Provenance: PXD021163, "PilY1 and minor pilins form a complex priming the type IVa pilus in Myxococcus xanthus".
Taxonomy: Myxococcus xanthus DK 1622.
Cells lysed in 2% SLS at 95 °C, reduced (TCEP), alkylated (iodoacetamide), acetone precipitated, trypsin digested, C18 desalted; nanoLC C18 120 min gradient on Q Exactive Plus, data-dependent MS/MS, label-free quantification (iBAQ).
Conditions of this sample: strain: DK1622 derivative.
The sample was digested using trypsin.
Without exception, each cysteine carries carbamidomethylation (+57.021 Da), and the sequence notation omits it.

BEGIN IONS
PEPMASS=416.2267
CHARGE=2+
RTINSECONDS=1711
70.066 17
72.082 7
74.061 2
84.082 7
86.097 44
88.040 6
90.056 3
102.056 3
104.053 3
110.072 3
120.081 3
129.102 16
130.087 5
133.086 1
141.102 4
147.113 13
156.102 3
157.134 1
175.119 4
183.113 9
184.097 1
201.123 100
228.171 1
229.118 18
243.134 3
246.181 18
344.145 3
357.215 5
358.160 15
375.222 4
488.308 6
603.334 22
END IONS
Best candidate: DLDIEVK [99%]
PTMs: none; Elemental formula: C36H62N8O14; Calculated monoisotopic mass: 830.4385 Da; Bond coverage: 5 of 6; From protein: AsmA family protein (MXAN_0182, Q1DFV8); Protein positions: 196-202; Neutral mass: 830.439 Da; Order not fixed by the main ion series: D1-L2
Assigned peaks: immonium V (72.082), immonium K-NH3 (84.082), immonium L/I (86.097), a1 (88.040), immonium E (102.056), y1-H2O (129.102), y1-NH3 (130.087), y1 (147.113), a2 (201.123), y2-H2O (228.171), b2 (229.118), int(IE) (243.134), y2 (246.181), b3 (344.145), y3-H2O (357.215), int(DIE) (358.160), y3 (375.222), y4 (488.308), y5 (603.334)